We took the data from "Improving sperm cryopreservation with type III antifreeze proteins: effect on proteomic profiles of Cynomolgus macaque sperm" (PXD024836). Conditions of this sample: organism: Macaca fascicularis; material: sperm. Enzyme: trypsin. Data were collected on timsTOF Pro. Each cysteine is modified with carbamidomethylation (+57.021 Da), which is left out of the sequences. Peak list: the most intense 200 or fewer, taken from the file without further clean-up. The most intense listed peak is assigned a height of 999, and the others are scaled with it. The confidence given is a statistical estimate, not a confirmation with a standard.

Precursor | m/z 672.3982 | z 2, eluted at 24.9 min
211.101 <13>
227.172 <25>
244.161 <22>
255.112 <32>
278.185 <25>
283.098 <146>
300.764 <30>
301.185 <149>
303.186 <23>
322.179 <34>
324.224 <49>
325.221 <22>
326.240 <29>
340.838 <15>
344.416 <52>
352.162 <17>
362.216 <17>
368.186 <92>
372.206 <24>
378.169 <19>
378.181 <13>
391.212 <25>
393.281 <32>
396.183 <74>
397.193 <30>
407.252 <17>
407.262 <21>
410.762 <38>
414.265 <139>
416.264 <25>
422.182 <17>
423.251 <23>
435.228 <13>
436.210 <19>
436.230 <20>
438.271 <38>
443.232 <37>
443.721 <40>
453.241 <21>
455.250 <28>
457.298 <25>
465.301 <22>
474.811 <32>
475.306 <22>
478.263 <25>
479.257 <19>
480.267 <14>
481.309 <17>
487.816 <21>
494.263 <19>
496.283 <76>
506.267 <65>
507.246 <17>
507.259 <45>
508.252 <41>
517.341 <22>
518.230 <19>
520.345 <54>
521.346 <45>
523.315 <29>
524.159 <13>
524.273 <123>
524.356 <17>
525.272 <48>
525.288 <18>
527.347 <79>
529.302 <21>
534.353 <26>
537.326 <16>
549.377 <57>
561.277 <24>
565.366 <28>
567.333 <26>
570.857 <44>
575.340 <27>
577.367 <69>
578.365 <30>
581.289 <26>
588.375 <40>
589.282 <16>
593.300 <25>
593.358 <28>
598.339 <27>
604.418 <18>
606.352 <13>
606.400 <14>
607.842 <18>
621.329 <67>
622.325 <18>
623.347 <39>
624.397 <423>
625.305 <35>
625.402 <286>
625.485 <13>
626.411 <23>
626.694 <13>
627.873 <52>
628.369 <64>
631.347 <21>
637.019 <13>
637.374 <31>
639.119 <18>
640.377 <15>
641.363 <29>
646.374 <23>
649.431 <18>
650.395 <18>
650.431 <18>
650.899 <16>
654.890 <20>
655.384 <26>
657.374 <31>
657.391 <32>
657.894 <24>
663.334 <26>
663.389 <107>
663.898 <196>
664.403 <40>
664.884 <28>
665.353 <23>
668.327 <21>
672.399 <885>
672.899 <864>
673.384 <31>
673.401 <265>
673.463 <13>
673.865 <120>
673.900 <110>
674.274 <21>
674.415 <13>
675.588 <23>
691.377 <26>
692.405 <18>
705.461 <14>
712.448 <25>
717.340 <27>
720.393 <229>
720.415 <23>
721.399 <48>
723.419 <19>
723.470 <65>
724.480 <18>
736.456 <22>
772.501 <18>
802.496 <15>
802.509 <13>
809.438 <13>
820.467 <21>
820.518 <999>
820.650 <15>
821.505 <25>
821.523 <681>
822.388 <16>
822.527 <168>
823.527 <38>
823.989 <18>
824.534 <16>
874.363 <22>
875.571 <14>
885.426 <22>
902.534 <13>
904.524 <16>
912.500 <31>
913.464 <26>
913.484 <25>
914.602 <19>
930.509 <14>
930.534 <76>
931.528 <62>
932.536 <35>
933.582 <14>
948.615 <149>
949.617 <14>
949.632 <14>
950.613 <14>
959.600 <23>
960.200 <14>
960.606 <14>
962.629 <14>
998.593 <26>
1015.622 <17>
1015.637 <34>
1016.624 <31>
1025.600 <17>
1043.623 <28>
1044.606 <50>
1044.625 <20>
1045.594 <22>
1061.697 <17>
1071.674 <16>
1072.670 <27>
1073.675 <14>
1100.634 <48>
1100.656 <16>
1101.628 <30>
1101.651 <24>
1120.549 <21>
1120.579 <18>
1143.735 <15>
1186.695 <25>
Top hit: GLPGLPGAPGLLGPK (85%) or something else (15%)
PTMs: none; Monoisotopic mass: 1342.7973 Da; Precursor error: -11.5 ppm; Explained intensity: 29%; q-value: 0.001; Residues the ladder does not order: G1-L5, P6-A8, P9-G10, P14-K15
Assignments:
m/z 244.161: y(2) +PK
m/z 301.185: y(3) +G
m/z 414.265: y(4) +L
m/z 527.347: y(5) +L
m/z 438.271: b(5)
m/z 663.389: b(8) +PGA
m/z 930.534: b(11) +PGL
m/z 1043.623: b(12) +L
m/z 1100.634: b(13) +G
m/z 1025.600: b(12)-H2O
m/z 902.534: a(11)
m/z 1015.622: a(12)
m/z 663.898: prec-NH3++
m/z 672.399: prec++
m/z 664.403: prec-NH3++ isotope
m/z 672.899: prec++ isotope
m/z 673.401: prec++ 2nd isotope
m/z 673.900: prec++ 3rd isotope
m/z 1044.625: b(12) isotope
m/z 1101.628: b(13) isotope